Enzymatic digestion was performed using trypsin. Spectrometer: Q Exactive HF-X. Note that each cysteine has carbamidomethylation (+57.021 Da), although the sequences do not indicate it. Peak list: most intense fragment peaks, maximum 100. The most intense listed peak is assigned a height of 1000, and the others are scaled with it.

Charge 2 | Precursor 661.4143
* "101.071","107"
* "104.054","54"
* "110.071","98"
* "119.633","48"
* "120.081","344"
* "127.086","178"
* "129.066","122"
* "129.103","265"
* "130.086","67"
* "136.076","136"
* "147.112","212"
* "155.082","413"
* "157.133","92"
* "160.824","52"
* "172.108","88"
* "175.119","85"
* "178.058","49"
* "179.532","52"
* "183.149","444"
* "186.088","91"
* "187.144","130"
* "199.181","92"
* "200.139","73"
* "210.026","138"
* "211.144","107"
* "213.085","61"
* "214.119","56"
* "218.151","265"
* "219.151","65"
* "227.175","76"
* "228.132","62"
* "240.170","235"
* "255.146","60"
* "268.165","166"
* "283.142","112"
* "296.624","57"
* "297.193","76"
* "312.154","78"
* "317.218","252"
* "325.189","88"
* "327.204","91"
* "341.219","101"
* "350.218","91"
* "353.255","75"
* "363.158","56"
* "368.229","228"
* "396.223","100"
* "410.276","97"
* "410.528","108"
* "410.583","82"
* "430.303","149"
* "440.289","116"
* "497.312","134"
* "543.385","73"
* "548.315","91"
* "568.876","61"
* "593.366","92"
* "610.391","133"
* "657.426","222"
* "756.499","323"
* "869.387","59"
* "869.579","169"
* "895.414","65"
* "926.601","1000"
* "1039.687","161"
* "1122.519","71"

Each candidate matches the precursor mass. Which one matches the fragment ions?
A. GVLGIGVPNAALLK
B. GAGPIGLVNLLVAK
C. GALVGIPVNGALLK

Option B: GAGPIGLVNLLVAK. A count of matched b and y ions gives 4 for A, 15 for B and 3 for C.

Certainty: high, 99%
Interpreted peaks: a2 = 101.071, b2 = 129.066, y1-H2O = 129.103, y1-NH3 = 130.086, y1 = 147.112, b3 = 186.088, y2-H2O = 200.139, y2 = 218.151, a4 = 255.146, int. GPI = 268.165, b4 = 283.142, y3 = 317.218, int. GPIG = 325.189, int. LVN = 327.204, int. NLL = 341.219, a5 = 368.229, b5 = 396.223, y4 = 430.303, int. LVNL = 440.289, y5 = 543.385, b7-H2O = 548.315, y11++ = 568.876, y6 = 657.426, y7 = 756.499, y8 = 869.579, y9 = 926.601, y10 = 1039.687